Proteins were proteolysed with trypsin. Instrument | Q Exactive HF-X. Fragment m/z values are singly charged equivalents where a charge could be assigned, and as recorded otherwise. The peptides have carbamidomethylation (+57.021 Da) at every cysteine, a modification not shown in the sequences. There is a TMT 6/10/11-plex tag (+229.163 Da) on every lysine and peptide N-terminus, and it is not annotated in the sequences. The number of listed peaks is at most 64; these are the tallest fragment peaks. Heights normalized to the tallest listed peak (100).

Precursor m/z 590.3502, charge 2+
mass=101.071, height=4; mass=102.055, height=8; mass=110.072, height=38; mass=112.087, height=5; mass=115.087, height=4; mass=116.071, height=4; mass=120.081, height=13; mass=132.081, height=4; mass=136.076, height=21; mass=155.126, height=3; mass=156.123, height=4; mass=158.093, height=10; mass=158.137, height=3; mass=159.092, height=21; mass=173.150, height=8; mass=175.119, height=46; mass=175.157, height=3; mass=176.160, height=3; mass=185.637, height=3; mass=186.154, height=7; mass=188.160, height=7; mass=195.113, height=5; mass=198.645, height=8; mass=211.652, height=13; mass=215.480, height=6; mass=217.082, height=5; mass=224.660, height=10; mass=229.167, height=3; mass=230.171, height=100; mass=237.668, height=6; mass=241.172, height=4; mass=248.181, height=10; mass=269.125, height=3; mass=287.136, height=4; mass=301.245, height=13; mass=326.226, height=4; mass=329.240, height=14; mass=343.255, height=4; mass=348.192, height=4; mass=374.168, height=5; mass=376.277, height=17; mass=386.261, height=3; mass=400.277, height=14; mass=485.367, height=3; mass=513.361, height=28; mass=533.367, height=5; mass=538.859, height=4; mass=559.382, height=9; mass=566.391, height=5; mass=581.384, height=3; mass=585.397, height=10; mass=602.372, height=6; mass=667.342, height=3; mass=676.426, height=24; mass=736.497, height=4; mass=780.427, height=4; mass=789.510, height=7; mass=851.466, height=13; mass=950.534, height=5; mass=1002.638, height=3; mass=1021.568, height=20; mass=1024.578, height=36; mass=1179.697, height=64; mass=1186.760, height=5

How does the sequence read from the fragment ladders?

Precursor m/z 590.3502 at 2+ works out to 1178.686 Da neutral mass.

With water plus a proton (19.018) as the starting point, the y ladder from the C-terminus reads:
y1 175.119: +156.101 = R
y(n) 667.342: +492.223 = an unassigned stretch
y(n) 780.427: +113.085 = L/I
y(n) 851.466: +71.039 = A
Interval from the last y ion to the full peptide (MH+): 328.23 = V with the terminal +229.16

The b ladder begins at 1.007 (a proton) and is read from the N-terminus:
b1 329.240: +328.233 = V with the terminal +229.16
b2 400.277: +71.037 = A
b3 513.361: +113.084 = L/I
b4 676.426: +163.065 = Y
b5 789.510: +113.084 = L/I
Taking water and the last b ion from MH+ leaves 372.17 = maybe W + W

Joining the ladders at b 789.510 and y 175.119: 216.07 = a gap that fits D + T, or E + S (order open)

What the steps support is VALYL<gap 216.07>R; they leave the rest open. I and L are not distinguished.

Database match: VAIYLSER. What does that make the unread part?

- SE: calculated 216.075, observed 216.07
The whole peptide comes to 1178.686 Da, against 1178.686 measured.

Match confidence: 99%
Fragment assignments:
immonium E: 102.055
immonium R-NH3: 112.087
immonium Y: 136.076
y1-NH3: 158.093
y1: 175.119
tag ion: 230.171
y2-NH3: 287.136
a1: 301.245
b1: 329.240
int. AIY: 348.192
y3-NH3: 374.168
b2: 400.277
a3: 485.367
b3: 513.361
y5: 667.342
b4: 676.426
y6: 780.427
b5: 789.510
y7: 851.466
precursor: 1179.697